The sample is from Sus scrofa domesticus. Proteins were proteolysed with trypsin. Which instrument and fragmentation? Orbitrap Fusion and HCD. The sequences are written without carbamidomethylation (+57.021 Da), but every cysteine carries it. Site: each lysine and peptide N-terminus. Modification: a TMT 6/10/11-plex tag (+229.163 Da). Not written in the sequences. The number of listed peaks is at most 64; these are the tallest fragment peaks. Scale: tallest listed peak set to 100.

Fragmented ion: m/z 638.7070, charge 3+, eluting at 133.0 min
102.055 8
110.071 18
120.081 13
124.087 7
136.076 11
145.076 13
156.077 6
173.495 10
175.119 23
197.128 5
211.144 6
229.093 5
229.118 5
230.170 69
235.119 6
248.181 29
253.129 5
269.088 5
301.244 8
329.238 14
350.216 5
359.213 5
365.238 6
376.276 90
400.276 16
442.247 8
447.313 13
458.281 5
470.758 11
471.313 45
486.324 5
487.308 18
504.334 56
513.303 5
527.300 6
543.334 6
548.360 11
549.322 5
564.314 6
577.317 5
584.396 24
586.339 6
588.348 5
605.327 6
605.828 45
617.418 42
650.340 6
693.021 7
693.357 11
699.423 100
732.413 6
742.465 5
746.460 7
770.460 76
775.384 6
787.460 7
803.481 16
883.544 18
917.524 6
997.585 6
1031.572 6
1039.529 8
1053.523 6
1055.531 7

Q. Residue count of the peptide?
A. It has 14 residues.

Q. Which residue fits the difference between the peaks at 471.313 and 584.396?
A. The distance between the peaks is 113.083, which fits the residue mass of leucine or isoleucine (L/I), 113.084.

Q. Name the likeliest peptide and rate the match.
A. VAAIDALNNGELQK 99%

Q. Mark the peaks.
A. 699.423 -> b5+, 376.276 -> y1+, 770.460 -> b6+, 230.170 -> intact tag, 504.334 -> y2+, 471.313 -> b3+, 617.418 -> y3+, 584.396 -> b4+, 487.308 -> y2-NH3+, 883.544 -> b7+, 400.276 -> b2+, 803.481 -> y5+, 329.238 -> b1+, 301.244 -> a1+, 102.055 -> immonium E, 746.460 -> y4+, 997.585 -> b8+, 1031.572 -> y7+, 917.524 -> y6+, 564.314 -> y8-NH3++, 229.093 -> NN internal, 742.465 -> a6+, 229.118 -> ID internal, 486.324 -> y2-H2O+